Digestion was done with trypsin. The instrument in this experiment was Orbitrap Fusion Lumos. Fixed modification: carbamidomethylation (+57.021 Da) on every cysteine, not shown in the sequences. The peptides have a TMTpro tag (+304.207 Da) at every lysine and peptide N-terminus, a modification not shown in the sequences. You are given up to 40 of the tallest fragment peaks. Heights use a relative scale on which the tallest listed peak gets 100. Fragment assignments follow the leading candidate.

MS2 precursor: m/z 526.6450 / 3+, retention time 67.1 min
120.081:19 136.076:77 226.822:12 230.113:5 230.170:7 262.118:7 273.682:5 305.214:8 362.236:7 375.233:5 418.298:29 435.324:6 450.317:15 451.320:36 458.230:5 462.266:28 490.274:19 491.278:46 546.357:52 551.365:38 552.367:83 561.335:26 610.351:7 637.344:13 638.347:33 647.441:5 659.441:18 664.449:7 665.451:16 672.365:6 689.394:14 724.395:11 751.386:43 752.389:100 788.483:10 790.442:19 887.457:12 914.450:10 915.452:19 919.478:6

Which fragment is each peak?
{"b2": 546.357, "b1": 418.298, "y4": 462.266, "y5": 561.335, "y7": 790.442, "b3": 659.441, "y6": 689.394, "b4": 788.483, "cleaved tag": 305.214, "y8": 919.478, "y6-17": 672.365, "y3": 375.233}

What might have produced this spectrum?
LQLETQVSSLR [0.99]

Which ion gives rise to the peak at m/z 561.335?
The peak at m/z 561.335 is y5: the last 5 residues (VSSLR), charge 1+.